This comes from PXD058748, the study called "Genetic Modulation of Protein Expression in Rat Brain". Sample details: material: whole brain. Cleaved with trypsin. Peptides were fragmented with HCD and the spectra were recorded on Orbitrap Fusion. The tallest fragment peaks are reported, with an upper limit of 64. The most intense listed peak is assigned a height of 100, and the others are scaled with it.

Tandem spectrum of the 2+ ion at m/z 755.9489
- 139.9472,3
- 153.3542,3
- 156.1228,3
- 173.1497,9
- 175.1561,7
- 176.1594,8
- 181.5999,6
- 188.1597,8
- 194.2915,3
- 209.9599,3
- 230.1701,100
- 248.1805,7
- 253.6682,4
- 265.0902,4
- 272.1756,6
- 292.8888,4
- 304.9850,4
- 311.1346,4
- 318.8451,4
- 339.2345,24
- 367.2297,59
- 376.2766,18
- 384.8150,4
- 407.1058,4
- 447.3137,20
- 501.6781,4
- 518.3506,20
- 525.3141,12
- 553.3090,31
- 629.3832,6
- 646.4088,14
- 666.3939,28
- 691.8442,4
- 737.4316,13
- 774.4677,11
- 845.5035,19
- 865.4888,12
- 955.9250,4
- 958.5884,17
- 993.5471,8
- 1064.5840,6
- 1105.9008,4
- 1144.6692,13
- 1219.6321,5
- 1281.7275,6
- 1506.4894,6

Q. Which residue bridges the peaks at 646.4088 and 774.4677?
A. Spacing 128.0589 -> glutamine (Q), residue mass 128.0586.

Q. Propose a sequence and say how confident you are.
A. [TMT6plex]-HWLAQQAAK[TMT6plex]
Confidence in the match: 99%

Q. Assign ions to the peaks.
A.
230.1701  cleaved tag
339.2345  a1
367.2297  b1
376.2766  y1
447.3137  y2
518.3506  y3
525.3141  a2
553.3090  b2
629.3832  y4-NH3
646.4088  y4
666.3939  b3
737.4316  b4
774.4677  y5
845.5035  y6
865.4888  b5
958.5884  y7
993.5471  b6
1064.5840  b7
1144.6692  y8